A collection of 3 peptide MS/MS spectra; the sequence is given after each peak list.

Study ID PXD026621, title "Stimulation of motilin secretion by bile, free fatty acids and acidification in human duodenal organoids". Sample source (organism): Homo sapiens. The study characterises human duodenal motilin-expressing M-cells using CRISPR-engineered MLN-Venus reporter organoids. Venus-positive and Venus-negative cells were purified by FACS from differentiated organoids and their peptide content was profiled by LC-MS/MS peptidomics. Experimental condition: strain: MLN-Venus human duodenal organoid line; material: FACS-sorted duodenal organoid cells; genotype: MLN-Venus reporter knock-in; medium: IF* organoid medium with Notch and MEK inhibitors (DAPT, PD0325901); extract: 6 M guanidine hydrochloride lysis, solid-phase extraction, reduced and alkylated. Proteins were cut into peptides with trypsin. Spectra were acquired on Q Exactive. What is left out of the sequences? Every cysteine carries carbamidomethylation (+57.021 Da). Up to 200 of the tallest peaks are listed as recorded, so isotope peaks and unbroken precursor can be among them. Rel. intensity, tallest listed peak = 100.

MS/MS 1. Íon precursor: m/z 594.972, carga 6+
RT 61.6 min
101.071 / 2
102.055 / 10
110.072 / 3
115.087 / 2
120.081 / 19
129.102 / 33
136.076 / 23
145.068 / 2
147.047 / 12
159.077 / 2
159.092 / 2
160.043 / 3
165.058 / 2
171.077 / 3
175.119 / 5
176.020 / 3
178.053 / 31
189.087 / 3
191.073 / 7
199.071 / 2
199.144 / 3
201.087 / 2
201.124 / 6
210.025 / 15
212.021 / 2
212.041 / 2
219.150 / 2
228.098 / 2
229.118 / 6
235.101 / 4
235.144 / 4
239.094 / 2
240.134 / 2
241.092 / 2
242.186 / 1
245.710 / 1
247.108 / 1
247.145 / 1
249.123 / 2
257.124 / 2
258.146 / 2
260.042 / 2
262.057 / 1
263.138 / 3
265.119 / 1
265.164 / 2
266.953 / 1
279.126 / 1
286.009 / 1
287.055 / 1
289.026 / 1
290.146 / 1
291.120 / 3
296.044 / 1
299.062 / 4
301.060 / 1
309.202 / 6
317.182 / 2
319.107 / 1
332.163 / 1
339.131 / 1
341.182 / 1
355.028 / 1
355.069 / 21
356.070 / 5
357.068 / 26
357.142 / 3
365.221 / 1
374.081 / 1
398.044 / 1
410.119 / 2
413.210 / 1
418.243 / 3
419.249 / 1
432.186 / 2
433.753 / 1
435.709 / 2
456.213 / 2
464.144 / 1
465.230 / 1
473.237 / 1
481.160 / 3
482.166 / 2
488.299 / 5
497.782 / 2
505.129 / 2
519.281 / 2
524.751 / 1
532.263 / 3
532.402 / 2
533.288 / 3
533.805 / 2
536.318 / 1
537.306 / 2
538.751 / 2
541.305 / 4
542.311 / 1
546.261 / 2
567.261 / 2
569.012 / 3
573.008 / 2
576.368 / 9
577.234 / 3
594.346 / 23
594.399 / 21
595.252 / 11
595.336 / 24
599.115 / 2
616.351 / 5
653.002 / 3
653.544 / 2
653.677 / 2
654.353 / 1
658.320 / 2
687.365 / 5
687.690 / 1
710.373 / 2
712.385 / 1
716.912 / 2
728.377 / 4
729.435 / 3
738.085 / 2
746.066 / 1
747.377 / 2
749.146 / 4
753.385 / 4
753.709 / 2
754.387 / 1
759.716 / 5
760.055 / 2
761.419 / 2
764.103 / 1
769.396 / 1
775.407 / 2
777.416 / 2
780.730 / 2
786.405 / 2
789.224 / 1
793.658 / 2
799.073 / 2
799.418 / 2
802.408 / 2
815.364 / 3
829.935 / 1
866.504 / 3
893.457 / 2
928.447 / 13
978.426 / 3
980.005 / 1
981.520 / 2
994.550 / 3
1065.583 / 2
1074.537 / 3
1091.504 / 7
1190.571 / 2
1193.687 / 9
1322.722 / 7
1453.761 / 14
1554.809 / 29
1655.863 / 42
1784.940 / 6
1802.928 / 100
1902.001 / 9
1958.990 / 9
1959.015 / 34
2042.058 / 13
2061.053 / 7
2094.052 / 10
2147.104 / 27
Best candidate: IKWGDAGAEYVVESTGVFTTMEKAGAHLQGGAKR
Match confidence: very high, 99%
Alternative assignments: none
Explained intensity: 52% | Backbone bonds with an ion: 23 of 33 | Protein: Glyceraldehyde-3-phosphate dehydrogenase (GAPDH, P04406)
Interpreted peaks: 1802.93 y17, 1655.86 y16, 1959.02 y19, 1554.81 y15, 2147.10 y21, 136.08 imm(Y), 120.08 imm(F), 1453.76 y14, 928.45 b9, 2042.06 y20-H2O, 102.06 imm(E), 2094.05 b20-H2O, 1902.00 y18, 1193.69 y12, 1091.50 b10, 1322.72 y13, 201.12 VE-CO internal, 1784.94 y17-H2O, 229.12 VE internal, 175.12 y1, 616.35 y6, 488.30 y5, 687.37 y20^3+, 235.14 YV-CO internal, 728.38 b7, 110.07 imm(H), 189.09 ST internal, 729.44 y7, 866.50 y8, 171.08 ST-H2O internal, 533.29 y11^2+, 199.14 VV internal, 994.55 y10, 263.14 YV internal, 1190.57 b11, 546.26 b10^2+, 799.42 b8, 159.09 imm(W), 101.07 imm(Q), 497.78 y10^2+, 201.09 AE internal, 710.37 b7-H2O, 258.15 EK internal, 1065.58 y11, 159.08 TG internal, 240.13 EK-H2O internal, 219.15 VF-CO internal, 893.46 y17-NH3^2+, 653.68 y19^3+, 456.21 b9-NH3^2+, 249.12 FT internal, 769.40 y15-NH3^2+, 433.75 y8^2+, 242.19 b2, 365.22 y7^2+, 247.15 VF internal, 980.01 y19^2+

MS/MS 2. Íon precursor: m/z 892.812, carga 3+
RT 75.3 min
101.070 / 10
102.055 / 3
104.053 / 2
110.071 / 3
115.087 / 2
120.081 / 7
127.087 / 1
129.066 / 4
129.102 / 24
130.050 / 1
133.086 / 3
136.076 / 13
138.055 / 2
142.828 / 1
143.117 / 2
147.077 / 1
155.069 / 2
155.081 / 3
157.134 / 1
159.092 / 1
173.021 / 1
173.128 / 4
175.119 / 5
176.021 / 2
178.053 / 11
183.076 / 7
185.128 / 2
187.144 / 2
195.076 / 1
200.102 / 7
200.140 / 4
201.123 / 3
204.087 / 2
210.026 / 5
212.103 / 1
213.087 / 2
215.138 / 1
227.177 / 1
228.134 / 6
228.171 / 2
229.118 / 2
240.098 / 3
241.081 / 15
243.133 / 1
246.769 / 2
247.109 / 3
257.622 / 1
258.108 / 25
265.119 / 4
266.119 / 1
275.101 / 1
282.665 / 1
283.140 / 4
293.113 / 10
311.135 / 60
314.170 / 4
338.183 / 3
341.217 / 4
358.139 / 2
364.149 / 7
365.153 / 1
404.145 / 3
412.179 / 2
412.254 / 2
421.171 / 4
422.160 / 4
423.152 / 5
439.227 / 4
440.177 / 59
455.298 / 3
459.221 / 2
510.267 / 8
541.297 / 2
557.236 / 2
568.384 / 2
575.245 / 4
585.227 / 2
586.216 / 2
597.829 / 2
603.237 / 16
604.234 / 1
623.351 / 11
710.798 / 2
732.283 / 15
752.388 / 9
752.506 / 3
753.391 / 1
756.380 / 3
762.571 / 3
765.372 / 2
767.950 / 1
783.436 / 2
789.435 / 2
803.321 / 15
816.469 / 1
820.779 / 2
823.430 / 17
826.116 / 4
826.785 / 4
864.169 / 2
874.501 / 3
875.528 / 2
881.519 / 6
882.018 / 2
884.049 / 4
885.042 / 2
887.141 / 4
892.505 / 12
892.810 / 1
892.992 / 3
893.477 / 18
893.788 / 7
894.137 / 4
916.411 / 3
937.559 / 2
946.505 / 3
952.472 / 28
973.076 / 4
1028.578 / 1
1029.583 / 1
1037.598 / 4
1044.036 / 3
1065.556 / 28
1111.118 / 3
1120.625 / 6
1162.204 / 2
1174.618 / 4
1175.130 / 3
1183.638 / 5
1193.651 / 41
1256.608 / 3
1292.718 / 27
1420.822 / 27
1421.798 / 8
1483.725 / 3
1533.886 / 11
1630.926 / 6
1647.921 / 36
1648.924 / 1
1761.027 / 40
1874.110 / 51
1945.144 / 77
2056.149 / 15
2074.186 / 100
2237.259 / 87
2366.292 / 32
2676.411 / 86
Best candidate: (-17.03)-QAQEYEALLNIKVKLEAEIATYR
Match confidence: very high, 99%
Alternative assignments: none
Explained intensity: 77% | Backbone bonds with an ion: 20 of 22 | Protein: Keratin, type I cytoskeletal 18 (KRT18, P05783)
Interpreted peaks: 2074.19 y18, 2237.26 y19, 2676.41 prec, 1945.14 y17, 311.14 b3, 440.18 b4, 1874.11 y16, 1193.65 y10, 1761.03 y15, 2366.29 y20, 952.47 y8, 1065.56 y9, 1292.72 y11, 1420.82 y12, 258.11 QE internal, 823.43 y7, 603.24 b5, 803.32 b7, 732.28 b6, 136.08 imm(Y), 1533.89 y13, 623.35 y5, 101.07 imm(Q), 293.11 EY internal, 752.39 y6, 510.27 y4, 364.15 YEA internal, 183.08 b2, 200.10 AQ internal, 228.13 LN internal, 1630.93 y14-NH3, 175.12 y1, 423.15 b4-NH3, 973.08 y17^2+, 341.22 LLN internal, 887.14 prec-NH3^3+, 439.23 y3, 265.12 TY internal, 200.14 LN-CO internal, 575.25 a5, 1037.60 y18^2+, 314.17 EAL internal, 421.17 QEY internal, 283.14 a3, 155.08 a2, 240.10 QE-H2O internal, 455.30 NIKV internal, 247.11 TY-H2O internal, 102.06 imm(E), 1256.61 b11, 916.41 b8, 338.18 y2, 789.44 y20^3+, 585.23 b5-H2O, 937.56 y16^2+, 586.22 b5-NH3, 412.18 a4, 185.13 AL internal, 228.17 KV internal, 412.25 ALLN internal, 275.10 EY-H2O internal, 157.13 AL-CO internal, 227.18 LL internal, 243.13 LE internal, 215.14 LE-CO internal, 266.12 TY internal iso1, 892.81 prec^3+, 753.39 y6 iso1, 604.23 b5 iso1, 365.15 YEA internal iso1

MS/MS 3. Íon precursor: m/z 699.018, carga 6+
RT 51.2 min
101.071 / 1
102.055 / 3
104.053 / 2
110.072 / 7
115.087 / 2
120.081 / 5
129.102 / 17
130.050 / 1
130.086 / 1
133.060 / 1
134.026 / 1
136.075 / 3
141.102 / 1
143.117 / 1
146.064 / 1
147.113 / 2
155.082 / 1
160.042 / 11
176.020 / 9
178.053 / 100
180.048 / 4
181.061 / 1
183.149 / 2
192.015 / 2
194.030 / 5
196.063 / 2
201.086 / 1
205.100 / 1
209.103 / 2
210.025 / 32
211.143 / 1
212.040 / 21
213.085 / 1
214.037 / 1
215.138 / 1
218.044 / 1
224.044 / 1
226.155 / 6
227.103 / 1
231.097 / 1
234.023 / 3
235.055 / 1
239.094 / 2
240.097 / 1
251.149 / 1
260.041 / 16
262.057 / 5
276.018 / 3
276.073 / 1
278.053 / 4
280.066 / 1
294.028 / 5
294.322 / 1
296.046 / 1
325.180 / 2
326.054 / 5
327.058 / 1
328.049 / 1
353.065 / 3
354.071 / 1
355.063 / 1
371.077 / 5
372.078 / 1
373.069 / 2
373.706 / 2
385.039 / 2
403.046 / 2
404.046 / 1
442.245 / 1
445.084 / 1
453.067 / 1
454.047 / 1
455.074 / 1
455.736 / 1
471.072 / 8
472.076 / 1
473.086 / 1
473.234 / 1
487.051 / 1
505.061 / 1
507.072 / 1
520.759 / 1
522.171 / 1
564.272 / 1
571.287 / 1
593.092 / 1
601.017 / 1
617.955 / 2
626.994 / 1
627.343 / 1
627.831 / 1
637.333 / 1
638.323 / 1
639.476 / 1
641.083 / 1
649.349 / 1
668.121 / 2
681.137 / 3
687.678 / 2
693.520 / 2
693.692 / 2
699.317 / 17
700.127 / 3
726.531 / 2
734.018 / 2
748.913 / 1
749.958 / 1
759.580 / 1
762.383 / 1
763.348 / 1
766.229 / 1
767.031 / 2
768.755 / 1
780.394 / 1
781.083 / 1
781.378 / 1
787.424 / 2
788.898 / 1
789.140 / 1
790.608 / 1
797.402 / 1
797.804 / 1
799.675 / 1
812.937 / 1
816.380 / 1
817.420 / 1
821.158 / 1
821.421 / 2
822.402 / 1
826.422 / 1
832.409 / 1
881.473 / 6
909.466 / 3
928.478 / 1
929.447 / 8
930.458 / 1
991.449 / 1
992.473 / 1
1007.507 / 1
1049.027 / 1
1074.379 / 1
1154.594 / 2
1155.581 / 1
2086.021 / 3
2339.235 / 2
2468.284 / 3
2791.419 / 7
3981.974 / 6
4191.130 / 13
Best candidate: AHGRINPYMSSPCHIEMILTEKEQIVPKPEEEVAQK
Match confidence: high, 90%
Alternative assignments: none
Explained intensity: 15% | Backbone bonds with an ion: 14 of 35 | Protein: Large ribosomal subunit protein uL22 (RPL17, P18621)
Interpreted peaks: 129.10 y1-H2O, 929.45 y8, 110.07 imm(H), 881.47 a8, 136.08 imm(Y), 2468.28 y21, 102.06 imm(E), 909.47 b8, 373.71 b7^2+, 209.10 b2, 2339.24 y20, 1154.59 y10, 104.05 imm(M), 325.18 b6^2+, 147.11 y1, 101.07 imm(Q), 832.41 y7, 991.45 b17^2+, 649.35 b6, 627.34 y11^2+, 130.09 y1-NH3, 520.76 b9^2+, 930.46 y8 iso1, 564.27 b10^2+